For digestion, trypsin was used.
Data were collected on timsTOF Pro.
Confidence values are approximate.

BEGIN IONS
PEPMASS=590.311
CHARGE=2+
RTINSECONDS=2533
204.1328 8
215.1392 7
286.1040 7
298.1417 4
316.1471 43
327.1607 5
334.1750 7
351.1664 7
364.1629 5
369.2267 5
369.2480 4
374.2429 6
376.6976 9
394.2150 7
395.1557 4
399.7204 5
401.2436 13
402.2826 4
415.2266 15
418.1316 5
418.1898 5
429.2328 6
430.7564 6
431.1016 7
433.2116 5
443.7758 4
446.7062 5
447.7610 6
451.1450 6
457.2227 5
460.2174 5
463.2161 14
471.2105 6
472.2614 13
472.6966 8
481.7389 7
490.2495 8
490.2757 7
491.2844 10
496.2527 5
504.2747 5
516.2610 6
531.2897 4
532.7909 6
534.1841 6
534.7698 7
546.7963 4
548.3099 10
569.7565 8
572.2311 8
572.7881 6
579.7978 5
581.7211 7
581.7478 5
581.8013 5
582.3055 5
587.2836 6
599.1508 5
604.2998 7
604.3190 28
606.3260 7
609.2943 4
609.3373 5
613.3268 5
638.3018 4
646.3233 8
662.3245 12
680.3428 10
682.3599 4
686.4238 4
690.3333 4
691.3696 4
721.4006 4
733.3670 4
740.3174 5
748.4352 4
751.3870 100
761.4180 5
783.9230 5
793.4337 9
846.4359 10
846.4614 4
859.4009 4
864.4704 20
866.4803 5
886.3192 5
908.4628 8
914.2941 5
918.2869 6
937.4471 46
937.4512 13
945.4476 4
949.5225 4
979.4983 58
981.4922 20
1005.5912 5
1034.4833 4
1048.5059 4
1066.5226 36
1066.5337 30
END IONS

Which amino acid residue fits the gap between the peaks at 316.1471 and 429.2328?
The match is leucine or isoleucine (L/I): gap 113.0857, residue mass 113.0841.

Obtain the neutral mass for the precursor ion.
1178.607 Da, where the mass equals 2 times (m/z − 1.00728).

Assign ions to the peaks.
334.18 y3 +PFA, 490.28 y4 +R, 604.32 y5 +N, 751.39 y6 +F, 864.47 y7 +L, 979.50 y8 +D, 490.25 y8++, 1066.53 y9 +S, 316.15 b3 +LSD, 429.23 b4 +L, 846.44 b7 +FNR, 481.74 y8-NH3++, 1048.51 y9-H2O, 298.14 b3-H2O, 581.80 p-NH3++, 463.22 int SDLF, 582.31 p-NH3++ iso1

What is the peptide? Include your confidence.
{"LSDLFNRPFA": 0.99}

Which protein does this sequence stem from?
UDP-N-acetylmuramoyl-L-alanyl-D-glutamate--2,6-diaminopimelate ligase (murE, Q9A595), residues 5 to 14.

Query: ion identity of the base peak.
m/z 751.3870, ion y6, the last 6 residues (FNRPFA), charge 1+.

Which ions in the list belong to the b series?
b3, b4 and b7.

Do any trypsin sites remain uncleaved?
Count: 0.